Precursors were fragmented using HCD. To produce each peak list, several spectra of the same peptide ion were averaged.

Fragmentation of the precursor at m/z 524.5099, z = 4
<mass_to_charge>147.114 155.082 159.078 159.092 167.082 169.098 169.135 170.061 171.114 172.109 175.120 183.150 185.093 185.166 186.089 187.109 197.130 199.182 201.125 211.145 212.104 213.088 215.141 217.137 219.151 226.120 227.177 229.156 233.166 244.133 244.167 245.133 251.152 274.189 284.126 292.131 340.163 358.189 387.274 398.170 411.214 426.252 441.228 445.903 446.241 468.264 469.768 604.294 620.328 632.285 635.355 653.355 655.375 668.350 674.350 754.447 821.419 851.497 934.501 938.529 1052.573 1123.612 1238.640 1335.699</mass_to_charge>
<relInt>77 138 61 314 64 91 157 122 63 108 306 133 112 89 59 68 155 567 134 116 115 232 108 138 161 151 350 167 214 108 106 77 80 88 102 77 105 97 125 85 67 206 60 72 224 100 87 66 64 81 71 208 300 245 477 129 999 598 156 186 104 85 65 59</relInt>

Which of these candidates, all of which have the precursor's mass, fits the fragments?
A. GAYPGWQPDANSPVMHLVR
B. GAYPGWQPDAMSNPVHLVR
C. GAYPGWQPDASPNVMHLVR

Best fit: A

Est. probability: 0.99
Fragment annotation:
mz,ion
159.09,immonium W
175.12,y1
274.19,y2
284.13,int. PDA
292.13,b3
387.27,y3
398.17,int. PDAN
426.25,y7++
445.90,y12+++
469.77,y8++
604.29,a6
632.29,b6
655.38,y5
668.35,y12++
754.45,y6
851.50,y7
938.53,y8
1052.57,y9
1123.61,y10
1238.64,y11
1335.70,y12